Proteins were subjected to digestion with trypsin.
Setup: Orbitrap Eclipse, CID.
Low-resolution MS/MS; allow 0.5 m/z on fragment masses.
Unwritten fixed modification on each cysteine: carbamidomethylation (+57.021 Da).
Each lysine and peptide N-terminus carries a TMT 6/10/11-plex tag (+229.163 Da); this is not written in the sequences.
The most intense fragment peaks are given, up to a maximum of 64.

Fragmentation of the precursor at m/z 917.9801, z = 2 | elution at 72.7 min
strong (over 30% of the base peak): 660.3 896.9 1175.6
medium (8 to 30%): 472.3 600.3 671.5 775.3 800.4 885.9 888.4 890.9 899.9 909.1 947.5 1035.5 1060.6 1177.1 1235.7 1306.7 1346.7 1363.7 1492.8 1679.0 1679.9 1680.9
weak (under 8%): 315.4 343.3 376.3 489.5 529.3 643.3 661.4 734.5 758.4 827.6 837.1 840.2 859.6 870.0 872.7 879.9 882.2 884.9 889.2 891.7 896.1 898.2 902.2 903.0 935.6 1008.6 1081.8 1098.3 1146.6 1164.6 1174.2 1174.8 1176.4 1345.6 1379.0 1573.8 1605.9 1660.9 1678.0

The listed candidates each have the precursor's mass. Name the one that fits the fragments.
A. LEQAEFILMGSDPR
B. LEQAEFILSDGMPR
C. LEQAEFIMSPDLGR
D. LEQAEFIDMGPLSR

LEQAEFIDMGPLSR, candidate D.

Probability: 99%
Labelled peaks:
315.4	a1
343.3	b1
472.3	b2 or y4
529.3	y5
600.3	b3
660.3	y6
661.4	y6+i
671.5	b4
758.4	y7-NH3
775.3	y7
800.4	b5
888.4	y8
889.2	y8+i
909.1	p-H2O^2
947.5	b6
1035.5	y9
1060.6	b7
1146.6	y10-H2O
1164.6	y10
1175.6	b8
1235.7	y11
1306.7	b9
1346.7	b10-NH3 or y12-NH3
1363.7	y12 or b10
1492.8	y13
1573.8	b12
1660.9	b13